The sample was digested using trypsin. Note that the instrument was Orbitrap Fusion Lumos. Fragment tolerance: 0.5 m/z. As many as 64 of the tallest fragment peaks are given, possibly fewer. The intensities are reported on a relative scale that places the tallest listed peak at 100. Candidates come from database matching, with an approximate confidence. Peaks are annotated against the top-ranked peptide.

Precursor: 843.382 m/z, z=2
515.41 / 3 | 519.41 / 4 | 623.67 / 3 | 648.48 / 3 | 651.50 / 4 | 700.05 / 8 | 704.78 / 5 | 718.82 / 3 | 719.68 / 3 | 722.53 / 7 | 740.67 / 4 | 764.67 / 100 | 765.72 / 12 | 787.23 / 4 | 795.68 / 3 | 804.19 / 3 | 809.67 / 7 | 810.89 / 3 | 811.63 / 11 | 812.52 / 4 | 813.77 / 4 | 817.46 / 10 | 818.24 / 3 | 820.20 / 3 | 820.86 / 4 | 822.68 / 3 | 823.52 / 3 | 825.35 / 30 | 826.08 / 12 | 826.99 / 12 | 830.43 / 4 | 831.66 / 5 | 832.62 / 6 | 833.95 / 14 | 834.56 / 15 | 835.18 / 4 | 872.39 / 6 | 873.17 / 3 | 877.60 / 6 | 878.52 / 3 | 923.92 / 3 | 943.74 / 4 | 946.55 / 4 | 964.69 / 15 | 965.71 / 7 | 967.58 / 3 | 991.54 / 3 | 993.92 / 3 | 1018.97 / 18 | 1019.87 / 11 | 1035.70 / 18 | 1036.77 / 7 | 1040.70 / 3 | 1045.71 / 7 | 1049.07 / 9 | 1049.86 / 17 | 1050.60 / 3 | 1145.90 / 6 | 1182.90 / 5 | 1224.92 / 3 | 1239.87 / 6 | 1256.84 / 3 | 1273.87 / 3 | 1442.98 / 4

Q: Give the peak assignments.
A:
y5+: 519.41
y6+: 648.48
b6+: 651.50
y7+: 719.68
b7+: 722.53
b8+: 809.67
precursor-H2O++: 834.56
y9+: 877.60
y9+ iso1: 878.52
y10-H2O+: 946.55
y10+: 964.69
y10+ iso1: 965.71
b10+: 967.58
y11+: 1035.70
y11+ iso1: 1036.77
y13+: 1239.87

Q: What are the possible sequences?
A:
1) ADM(ox)LGFASGTAEGM(ox)APK | 0.99

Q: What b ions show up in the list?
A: b6, b7, b8 and b10.

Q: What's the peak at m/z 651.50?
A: Ion b6+ is the peak at m/z 651.50: the first 6 residues (ADMLGF), charge 1+.

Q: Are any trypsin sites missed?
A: Missed sites: 0.